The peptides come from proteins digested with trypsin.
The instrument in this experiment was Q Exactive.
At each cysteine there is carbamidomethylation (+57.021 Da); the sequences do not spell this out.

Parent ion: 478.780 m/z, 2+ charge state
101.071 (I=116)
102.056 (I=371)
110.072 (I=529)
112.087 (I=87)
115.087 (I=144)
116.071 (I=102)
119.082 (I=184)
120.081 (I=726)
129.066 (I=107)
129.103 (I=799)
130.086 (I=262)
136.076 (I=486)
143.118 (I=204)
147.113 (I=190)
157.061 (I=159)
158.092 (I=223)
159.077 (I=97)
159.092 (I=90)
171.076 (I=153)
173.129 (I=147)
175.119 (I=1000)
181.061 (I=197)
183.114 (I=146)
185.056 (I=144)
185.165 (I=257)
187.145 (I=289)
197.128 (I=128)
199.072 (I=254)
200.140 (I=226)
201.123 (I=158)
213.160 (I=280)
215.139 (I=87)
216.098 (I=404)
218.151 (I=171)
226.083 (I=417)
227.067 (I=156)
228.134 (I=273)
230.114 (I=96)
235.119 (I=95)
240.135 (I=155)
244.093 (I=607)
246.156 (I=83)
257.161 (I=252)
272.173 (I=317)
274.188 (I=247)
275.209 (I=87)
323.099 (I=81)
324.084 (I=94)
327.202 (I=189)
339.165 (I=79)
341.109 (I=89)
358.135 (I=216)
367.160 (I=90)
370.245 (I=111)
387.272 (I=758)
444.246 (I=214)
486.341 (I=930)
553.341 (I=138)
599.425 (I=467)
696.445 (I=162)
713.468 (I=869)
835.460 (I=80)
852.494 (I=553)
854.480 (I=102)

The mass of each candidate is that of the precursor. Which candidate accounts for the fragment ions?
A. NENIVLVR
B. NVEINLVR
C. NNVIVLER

NENIVLVR, candidate A.

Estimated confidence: high
Annotated peaks: immonium E 102.056, immonium R-NH3 112.087, y1-NH3 158.092, y1 175.119, int(IV-CO) 185.165, int(NI-CO) 200.140, int(IV) 213.160, a2 216.098, b2-H2O 226.083, b2-NH3 227.067, int(NI) 228.134, b2 244.093, y2-NH3 257.161, y2 274.188, int(NIV) 327.202, b3-NH3 341.109, b3 358.135, y3-NH3 370.245, y3 387.272, y4 486.341, y5 599.425, y6-NH3 696.445, y6 713.468